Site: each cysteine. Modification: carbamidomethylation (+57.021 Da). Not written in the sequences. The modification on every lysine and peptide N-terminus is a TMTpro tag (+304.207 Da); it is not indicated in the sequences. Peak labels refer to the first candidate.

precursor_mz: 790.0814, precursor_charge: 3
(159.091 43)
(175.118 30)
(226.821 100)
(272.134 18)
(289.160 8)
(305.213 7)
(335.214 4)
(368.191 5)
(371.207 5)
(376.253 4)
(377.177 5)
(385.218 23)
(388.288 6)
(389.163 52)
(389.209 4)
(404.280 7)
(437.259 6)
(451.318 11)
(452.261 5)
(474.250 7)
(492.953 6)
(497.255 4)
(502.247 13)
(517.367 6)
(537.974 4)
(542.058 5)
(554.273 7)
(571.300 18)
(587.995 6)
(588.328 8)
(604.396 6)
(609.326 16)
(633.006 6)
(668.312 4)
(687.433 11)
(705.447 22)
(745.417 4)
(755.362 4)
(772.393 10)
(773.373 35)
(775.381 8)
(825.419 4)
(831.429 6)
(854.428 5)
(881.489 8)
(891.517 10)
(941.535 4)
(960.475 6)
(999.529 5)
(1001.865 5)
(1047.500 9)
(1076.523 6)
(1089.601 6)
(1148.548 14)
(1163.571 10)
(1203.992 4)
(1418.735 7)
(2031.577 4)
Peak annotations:
175.12 y1 +R
377.18 y3 +SD
831.43 y7
960.48 y8 +E
1047.50 y9 +S
1148.55 y10 +T
404.28 b1 +V
517.37 b2 +L
604.40 b3 +S
705.45 b4 +T
891.52 b5 +W
272.13 y2-H2O
687.43 b4-H2O
1089.60 b7-H2O
159.09 imm W
305.21 intact tag
Leading candidate: VLSTWESLTSENLNLSDR
Estimated confidence: 0.99
Modifications: only the fixed ones
Chemical formula: C96[13C]7H167N25[15N]2O36
Theoretical neutral mass: 2367.2243 Da
Intensity explained: 31%
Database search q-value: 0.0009
Protein: Bdellovibrio beta-sandwich domain-containing protein (Bd3812, Q6MGV9)

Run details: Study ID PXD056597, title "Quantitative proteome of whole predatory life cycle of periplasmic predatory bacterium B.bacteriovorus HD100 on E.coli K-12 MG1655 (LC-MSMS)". Taxonomy: Bdellovibrio bacteriovorus HD100. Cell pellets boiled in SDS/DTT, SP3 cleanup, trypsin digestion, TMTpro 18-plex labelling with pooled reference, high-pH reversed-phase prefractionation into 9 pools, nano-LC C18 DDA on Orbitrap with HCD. Proteolysis was carried out with trypsin. The data come from Orbitrap Fusion Lumos.